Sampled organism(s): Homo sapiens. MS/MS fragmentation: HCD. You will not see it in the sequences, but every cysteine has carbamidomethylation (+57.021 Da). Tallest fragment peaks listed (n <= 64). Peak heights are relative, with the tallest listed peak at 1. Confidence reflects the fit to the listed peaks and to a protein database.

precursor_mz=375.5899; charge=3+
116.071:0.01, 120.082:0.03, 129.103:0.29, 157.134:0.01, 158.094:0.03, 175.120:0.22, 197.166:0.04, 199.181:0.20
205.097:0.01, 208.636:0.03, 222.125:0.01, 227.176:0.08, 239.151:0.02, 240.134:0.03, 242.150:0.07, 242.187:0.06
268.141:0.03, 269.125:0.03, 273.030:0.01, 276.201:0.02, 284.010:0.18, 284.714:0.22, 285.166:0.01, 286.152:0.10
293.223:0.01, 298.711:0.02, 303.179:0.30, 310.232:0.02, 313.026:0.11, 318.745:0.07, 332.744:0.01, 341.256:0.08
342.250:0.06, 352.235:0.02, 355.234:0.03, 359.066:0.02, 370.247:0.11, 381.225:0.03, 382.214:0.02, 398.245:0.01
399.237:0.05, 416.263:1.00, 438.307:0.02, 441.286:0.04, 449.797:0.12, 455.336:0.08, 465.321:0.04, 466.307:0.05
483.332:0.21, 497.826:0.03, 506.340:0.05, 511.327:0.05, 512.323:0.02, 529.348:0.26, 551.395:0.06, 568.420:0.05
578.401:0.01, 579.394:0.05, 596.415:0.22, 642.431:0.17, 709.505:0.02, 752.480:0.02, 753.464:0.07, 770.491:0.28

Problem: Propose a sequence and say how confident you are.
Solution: LLKQLLLQR - 99%

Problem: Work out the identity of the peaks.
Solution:
158.094 y1-NH3
175.120 y1
199.181 a2
208.636 y3²⁺
227.176 b2
242.150 QL internal
242.187 LK internal
285.166 y2-H2O
286.152 y2-NH3
298.711 b5²⁺
303.179 y2
355.234 QLL internal
370.247 LKQ internal
399.237 y3-NH3
416.263 y3
441.286 y7-NH3²⁺
449.797 y7²⁺
455.336 a4
465.321 b4-H2O
466.307 b4-NH3
483.332 b4
497.826 y8-NH3²⁺
506.340 y8²⁺
512.323 y4-NH3
529.348 y4
568.420 a5
578.401 b5-H2O
579.394 b5-NH3
596.415 b5
642.431 y5
709.505 b6
753.464 y6-NH3
770.491 y6

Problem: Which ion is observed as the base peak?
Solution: That peak, m/z 416.263, is y3: the last 3 residues (LQR), charge 1+.